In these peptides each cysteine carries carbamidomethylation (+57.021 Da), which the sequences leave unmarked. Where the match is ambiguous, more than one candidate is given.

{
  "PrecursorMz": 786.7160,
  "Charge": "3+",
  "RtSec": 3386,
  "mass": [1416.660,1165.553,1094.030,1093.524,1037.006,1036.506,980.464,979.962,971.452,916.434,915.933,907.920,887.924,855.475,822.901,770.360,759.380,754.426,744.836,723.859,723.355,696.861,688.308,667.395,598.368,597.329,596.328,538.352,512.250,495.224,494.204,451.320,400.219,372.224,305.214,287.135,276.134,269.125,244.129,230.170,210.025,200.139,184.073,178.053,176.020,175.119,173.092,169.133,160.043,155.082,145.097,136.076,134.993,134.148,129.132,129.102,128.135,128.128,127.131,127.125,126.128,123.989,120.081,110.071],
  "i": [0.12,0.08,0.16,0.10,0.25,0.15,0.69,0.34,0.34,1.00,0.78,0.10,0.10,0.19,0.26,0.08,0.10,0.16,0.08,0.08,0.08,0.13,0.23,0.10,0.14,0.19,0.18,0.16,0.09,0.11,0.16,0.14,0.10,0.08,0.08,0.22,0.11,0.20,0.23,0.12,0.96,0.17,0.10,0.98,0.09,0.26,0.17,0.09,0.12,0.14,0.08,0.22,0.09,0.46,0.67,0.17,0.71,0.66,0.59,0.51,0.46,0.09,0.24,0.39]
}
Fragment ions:
| m/z | ion |
|---|---|
| 244.129 | y(2) |
| 598.368 | y(5) |
| 723.355 | y(11)++ |
| 822.901 | y(13)++ |
| 915.933 | y(15)++ |
| 979.962 | y(16)++ |
| 1036.506 | y(17)++ |
| 1093.524 | y(18)++ |
| 173.092 | b(2) |
| 287.135 | b(3) |
| 400.219 | b(4) |
| 971.452 | y(16)-NH3++ |
| 155.082 | b(2)-H2O |
| 269.125 | b(3)-H2O |
| 145.097 | a(2) |
| 372.224 | a(4) |
| 723.859 | y(11)++ M+1 |
| 916.434 | y(15)++ M+1 |
| 980.464 | y(16)++ M+1 |
| 1037.006 | y(17)++ M+1 |
| 1094.030 | y(18)++ M+1 |
Putative peptide: ATNLQGEAQCECRLEVRVPQ [high, 90%]
PTMs: only the fixed ones; Backbone bonds with an ion: 8 of 19; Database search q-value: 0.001; Protein: Myosin-binding protein C, cardiac-type (Mybpc3, O70468); Organism: Mus musculus; Precursor neutral mass: 2357.126 Da; Stretches of unproven order: A1-T2, G6-E7, A8-Q9, C10-E15, V16-V18, P19-Q20

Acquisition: Organisms in this study: Acyrthosiphon pisum and Mus musculus. Sample details: material: tissue membrane protein fraction (pooled TMT mix of six tissues); tmt channels: kidney, heart, brain, liver, brown adipose tissue, white adipose tissue (2 replicates each), tissue mixture; extract: SDC-ACE enriched de-palmitoylated peptides; method: TMTpro labelling, high pH RP fractionation, Orbitrap Exploris 480, HCD; fraction: high pH fraction 02. The proteins were cleaved with trypsin. Spectra were acquired by HCD fragmentation.